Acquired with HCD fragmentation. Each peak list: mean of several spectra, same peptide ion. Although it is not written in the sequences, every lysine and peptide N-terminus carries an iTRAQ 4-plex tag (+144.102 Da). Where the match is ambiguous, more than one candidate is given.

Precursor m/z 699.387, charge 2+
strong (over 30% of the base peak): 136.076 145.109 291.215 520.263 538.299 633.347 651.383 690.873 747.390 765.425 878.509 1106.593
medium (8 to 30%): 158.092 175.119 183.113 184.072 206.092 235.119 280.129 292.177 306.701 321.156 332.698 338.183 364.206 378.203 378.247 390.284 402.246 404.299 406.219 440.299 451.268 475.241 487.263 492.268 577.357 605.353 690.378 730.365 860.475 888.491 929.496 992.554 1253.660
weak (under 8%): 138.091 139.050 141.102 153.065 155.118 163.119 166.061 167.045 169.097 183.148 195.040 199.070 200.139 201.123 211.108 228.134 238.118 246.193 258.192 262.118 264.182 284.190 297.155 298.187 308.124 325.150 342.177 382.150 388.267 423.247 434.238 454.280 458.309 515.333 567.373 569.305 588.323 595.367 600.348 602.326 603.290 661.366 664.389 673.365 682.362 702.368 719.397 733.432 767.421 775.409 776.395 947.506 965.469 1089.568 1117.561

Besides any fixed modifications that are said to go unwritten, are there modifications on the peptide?
No modification to report.

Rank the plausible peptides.
FNNLNISLYR
Confidence: 99%

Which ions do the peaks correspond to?
b3 520.263
parent-17^2 690.873
y6 765.425
b4 633.347
y4 538.299
Y immonium 136.076
b5 747.390
y5 651.383
y7 878.509
whole tag 145.109
y9 1106.593
a4 605.353
y8 992.554
a3 492.268
b6 860.475
y2 338.183
y1-17 158.092
b2 406.219
b5-17 730.365
b7-18 929.496
y1 175.119
y3 451.268
parent-18^2 690.378
b1 292.177
internal IS-18 183.113
y2-17 321.156
b7 947.506
y9-17 1089.568
internal NNL 342.177
internal NL-28 200.139
y3-17 434.238
internal NL 228.134
internal IS 201.123
a1 264.182
a5 719.397

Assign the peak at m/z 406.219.
At m/z 406.219 the ion is b2, which denotes the first 2 residues (FN), charge 1+.